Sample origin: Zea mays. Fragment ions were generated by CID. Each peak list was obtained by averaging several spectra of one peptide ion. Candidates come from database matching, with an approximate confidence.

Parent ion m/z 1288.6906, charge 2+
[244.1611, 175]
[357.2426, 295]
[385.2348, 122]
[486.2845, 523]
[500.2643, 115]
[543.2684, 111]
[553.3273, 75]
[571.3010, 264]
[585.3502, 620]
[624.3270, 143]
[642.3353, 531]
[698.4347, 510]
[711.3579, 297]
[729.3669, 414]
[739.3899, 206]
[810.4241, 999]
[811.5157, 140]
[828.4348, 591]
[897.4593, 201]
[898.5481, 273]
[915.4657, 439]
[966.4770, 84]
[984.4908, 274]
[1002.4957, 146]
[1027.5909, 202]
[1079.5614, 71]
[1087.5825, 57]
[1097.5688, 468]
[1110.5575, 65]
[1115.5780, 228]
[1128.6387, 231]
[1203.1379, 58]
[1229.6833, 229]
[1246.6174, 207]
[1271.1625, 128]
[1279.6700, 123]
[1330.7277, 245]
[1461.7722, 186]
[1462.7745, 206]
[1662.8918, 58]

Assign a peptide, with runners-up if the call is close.
TALVDAASVSSLMTTTESIIVEIPK (near certain)

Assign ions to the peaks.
{"b9-H2O": 810.4241, "y5": 585.3502, "b9": 828.4348, "b7": 642.3353, "y4": 486.2845, "y6": 698.4347, "b12-H2O": 1097.5688, "b10": 915.4657, "b8": 729.3669, "b8-H2O": 711.3579, "y3": 357.2426, "b11-H2O": 984.4908, "y8": 898.5481, "b6": 571.3010, "y12": 1330.7277, "y10": 1128.6387, "y11": 1229.6833, "b12": 1115.5780, "b13": 1246.6174, "y13 isotope": 1462.7745, "y9": 1027.5909, "b10-H2O": 897.4593, "y13": 1461.7722, "y2": 244.1611, "b11": 1002.4957, "b7-H2O": 624.3270, "y7": 811.5157, "precursor-H2O²⁺": 1279.6700, "b4": 385.2348, "b5": 500.2643, "a12": 1087.5825}